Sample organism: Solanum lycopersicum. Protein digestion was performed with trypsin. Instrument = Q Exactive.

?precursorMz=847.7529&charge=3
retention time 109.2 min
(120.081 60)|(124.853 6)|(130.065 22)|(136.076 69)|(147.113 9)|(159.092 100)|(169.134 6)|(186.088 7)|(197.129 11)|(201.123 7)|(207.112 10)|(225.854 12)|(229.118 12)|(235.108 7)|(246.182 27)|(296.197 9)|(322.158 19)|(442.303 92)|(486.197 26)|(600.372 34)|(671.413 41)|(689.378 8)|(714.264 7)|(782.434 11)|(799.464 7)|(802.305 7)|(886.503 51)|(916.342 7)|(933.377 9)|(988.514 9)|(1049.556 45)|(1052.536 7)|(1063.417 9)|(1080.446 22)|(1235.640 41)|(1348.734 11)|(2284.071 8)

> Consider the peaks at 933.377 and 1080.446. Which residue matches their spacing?
Measured gap 147.069 versus residue mass 147.068: a match to phenylalanine (F).

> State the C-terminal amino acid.
K = lysine.

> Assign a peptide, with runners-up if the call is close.
#1 DANNADFANFLLWYSQAGTPVVK [0.99]

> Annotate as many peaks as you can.
120.081 F immonium
136.076 Y immonium
147.113 y1
159.092 W immonium
169.134 internal PV-CO
186.088 internal AN
197.129 internal PV
246.182 y2
296.197 internal PVV
442.303 y4
486.197 b5
600.372 y6
671.413 y7
782.434 y8-NH3
799.464 y8
802.305 b8-NH3
886.503 y9
916.342 b9-NH3
933.377 b9
1049.556 y10
1063.417 b10-NH3
1080.446 b10
1235.640 y11
1348.734 y12

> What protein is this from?
Peptidase M1 alanyl aminopeptidase C-terminal domain-containing protein (A0A3Q7HW79), residues 38 to 60.